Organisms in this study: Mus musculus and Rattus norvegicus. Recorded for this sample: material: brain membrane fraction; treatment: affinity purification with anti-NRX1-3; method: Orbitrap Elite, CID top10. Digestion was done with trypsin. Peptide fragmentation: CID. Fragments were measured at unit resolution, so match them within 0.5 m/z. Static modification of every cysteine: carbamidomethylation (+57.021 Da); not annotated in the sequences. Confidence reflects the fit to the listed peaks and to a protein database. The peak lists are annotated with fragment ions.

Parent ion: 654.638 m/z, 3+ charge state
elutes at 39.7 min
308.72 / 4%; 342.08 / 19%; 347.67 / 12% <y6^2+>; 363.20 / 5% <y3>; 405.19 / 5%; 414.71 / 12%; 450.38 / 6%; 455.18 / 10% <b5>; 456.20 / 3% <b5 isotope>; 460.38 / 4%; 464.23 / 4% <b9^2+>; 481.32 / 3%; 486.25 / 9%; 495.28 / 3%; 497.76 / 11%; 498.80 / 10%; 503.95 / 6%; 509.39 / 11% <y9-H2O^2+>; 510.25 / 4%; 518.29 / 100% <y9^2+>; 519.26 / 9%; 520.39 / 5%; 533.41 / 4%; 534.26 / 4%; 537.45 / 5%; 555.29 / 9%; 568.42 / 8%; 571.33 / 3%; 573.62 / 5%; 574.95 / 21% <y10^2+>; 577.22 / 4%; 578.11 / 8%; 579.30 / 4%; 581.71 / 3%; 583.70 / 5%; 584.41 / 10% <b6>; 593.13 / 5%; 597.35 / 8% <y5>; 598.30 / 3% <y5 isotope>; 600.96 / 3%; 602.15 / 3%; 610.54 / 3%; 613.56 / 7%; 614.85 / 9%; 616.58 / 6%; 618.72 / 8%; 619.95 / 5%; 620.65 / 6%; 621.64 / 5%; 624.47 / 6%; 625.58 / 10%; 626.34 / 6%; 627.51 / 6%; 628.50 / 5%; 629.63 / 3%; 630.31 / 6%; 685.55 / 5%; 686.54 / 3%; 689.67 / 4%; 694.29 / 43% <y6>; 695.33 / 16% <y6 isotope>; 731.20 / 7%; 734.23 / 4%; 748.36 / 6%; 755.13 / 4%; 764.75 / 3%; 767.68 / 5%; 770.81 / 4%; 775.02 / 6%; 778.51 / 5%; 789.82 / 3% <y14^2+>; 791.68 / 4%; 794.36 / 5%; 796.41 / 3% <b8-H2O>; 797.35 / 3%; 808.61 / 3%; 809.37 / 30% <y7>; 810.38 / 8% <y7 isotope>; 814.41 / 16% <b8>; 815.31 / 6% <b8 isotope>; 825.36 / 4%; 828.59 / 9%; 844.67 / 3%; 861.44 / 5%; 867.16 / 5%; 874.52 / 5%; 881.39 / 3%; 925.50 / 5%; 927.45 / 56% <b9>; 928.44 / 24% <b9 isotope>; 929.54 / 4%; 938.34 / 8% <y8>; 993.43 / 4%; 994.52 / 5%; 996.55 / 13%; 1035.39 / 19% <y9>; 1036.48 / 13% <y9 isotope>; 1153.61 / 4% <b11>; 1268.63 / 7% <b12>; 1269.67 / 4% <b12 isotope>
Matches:
#1 TKGPAETELPEDPSM(ox)MGR | 85%
#2 TKGPAETELPEDPSMM(ox)GR | 10%
Modifications: oxidation on M15
Matched intensity: 52%
Bonds covered: 10 of 17
Neutral mass: 1960.892 Da
Residues whose order the peaks leave open: T1-P4, T7-E8, S14-M15, M16-R18